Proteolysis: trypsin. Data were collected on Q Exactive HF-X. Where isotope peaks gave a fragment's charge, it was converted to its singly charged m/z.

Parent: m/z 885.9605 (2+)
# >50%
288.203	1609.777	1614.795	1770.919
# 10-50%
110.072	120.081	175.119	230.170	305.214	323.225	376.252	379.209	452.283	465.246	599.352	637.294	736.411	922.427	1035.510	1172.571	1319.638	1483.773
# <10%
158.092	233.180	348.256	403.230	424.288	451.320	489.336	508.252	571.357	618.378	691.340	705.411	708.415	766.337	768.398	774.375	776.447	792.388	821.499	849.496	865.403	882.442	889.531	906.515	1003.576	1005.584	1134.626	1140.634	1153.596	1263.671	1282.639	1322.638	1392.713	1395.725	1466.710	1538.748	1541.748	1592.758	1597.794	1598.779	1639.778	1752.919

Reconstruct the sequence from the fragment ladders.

The precursor ion (m/z 885.9605, charge 2+) has a neutral mass of 1769.906 Da.

y series, read from the C-terminus, beginning at water plus a proton (19.018):
y1 175.119: +156.101 = R
y3 379.209: +204.090 = possibly F + G (order not shown)
y4 508.252: +129.043 = E
y5 637.294: +129.042 = E
y6 766.337: +129.043 = E
y7 865.403: +99.066 = V
y8 922.427: +57.024 = G
y9 1035.510: +113.083 = L/I
y10 1172.571: +137.061 = H
y11 1319.638: +147.067 = F
Spacing between the final y ion and MH+: 451.28 = F with the terminal +304.21

Reading from the N-terminal end, the b series starts at a proton (1.007):
b1 452.283: +451.276 = F with the terminal +304.21
b2 599.352: +147.069 = F
b3 736.411: +137.059 = H
b4 849.496: +113.085 = L/I
b5 906.515: +57.019 = G
b6 1005.584: +99.069 = V
b7 1134.626: +129.042 = E
b8 1263.671: +129.045 = E
b9 1392.713: +129.042 = E
Whole peptide (MH+, less water) minus the last b ion: 360.19 = residues left unassigned

These steps get as far as [TMTpro]-FFHLGVEEE(204.090 Da)R, leaving the gaps open. I and L are not distinguished.

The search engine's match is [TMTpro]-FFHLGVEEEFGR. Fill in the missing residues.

FG weighs 204.090, for the gap of 204.090.
Total: 1769.906 Da calculated, 1769.906 Da from the precursor.

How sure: 0.99
Annotation: 110.07 [imm(H)]; 120.08 [imm(F)]; 158.09 [y1-NH3+]; 175.12 [y1+]; 305.21 [whole tag]; 379.21 [y3+]; 424.29 [a1+]; 452.28 [b1+]; 508.25 [y4+]; 571.36 [a2+]; 599.35 [b2+]; 637.29 [y5+]; 708.42 [a3+]; 736.41 [b3+]; 766.34 [y6+]; 821.50 [a4+]; 849.50 [b4+]; 865.40 [y7+]; 906.52 [b5+]; 922.43 [y8+]; 1005.58 [b6+]; 1035.51 [y9+]; 1134.63 [b7+]; 1172.57 [y10+]; 1263.67 [b8+]; 1319.64 [y11+]; 1392.71 [b9+]; 1770.92 [parent+]